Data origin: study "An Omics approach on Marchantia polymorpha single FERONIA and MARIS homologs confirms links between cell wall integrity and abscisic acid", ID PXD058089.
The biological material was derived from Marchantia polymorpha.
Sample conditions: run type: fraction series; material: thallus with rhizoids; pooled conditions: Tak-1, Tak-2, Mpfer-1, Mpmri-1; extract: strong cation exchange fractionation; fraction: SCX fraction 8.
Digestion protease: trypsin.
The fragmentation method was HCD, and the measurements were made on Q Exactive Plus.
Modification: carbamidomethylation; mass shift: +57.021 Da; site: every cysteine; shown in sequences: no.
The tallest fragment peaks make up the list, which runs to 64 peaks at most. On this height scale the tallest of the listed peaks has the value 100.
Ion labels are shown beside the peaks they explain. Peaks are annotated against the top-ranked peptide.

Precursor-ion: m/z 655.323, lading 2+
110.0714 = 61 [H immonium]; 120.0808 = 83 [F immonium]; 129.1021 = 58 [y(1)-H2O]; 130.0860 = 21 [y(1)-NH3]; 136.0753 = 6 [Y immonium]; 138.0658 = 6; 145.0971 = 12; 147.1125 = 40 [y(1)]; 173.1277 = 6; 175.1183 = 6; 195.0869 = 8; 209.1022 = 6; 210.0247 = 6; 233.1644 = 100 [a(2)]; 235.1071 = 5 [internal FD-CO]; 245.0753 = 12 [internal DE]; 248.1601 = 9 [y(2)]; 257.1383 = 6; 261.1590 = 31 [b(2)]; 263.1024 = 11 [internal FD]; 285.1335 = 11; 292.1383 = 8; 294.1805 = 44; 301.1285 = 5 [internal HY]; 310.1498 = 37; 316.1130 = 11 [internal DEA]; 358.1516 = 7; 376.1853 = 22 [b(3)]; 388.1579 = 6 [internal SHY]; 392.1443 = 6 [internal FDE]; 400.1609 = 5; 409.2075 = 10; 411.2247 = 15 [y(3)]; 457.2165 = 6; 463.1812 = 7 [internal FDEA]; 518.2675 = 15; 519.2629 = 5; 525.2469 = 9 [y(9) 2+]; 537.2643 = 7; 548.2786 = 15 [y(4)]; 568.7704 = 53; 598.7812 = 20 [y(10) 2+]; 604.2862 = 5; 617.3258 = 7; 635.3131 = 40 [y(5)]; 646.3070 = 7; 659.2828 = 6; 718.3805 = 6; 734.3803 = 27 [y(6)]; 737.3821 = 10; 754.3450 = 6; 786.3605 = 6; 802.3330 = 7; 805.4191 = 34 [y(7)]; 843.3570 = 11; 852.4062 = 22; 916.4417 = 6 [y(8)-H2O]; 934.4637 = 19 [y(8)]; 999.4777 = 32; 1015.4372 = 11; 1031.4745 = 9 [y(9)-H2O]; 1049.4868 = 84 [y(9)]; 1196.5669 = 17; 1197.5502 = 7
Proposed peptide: LFDEAVSHYTK
Match probability: 0.99
Elemental formula: C60H88N14O19
Explained intensity: 65%
Cleavages seen: 10 of 10
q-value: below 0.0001
Taxon: Marchantia polymorpha
Neutral mass: 1308.631 Da